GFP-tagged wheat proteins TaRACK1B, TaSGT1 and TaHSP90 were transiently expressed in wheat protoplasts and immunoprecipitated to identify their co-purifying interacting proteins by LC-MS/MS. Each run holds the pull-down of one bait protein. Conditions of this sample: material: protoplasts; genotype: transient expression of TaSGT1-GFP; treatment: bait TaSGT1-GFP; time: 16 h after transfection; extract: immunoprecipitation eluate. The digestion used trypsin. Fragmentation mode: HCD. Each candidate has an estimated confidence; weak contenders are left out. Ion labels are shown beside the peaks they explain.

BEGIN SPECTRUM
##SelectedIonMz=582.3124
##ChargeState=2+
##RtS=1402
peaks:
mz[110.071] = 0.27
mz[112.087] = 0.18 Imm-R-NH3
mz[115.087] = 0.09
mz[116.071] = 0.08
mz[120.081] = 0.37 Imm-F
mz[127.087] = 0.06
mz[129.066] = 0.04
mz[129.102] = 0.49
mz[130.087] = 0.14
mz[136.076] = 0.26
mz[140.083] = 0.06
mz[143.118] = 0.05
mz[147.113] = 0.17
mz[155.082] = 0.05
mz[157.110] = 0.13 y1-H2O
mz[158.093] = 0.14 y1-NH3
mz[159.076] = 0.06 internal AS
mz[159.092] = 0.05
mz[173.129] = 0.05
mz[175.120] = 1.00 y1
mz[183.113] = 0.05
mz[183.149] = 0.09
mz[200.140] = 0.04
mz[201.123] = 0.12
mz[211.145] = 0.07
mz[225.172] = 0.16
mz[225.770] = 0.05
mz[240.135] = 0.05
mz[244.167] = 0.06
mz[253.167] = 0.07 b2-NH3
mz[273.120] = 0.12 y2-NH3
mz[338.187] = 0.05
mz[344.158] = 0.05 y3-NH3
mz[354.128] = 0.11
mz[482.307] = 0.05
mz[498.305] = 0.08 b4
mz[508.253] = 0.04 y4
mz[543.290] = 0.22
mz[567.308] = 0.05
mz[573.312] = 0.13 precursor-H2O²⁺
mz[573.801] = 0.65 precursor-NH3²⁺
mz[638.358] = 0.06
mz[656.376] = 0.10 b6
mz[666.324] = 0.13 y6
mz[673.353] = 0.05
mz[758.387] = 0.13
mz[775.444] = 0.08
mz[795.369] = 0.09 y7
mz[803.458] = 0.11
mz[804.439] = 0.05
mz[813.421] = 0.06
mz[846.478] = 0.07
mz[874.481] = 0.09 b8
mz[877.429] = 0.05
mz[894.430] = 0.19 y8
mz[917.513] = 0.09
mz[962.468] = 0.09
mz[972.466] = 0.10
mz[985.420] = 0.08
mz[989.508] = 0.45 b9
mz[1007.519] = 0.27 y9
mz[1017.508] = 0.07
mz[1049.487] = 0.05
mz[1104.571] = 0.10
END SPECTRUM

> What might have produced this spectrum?
RLVEASFADR (very strong, 99%)

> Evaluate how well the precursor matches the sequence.
By calculation the m/z is 582.3120, which means an error of +0.7 ppm.

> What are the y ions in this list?
y1, y4, y6, y7, y8 and y9.

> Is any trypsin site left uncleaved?
Yes: after R1 (1 in all).

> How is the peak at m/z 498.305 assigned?
You are looking at b4 at m/z 498.305, which corresponds to the first 4 residues (RLVE), charge 1+.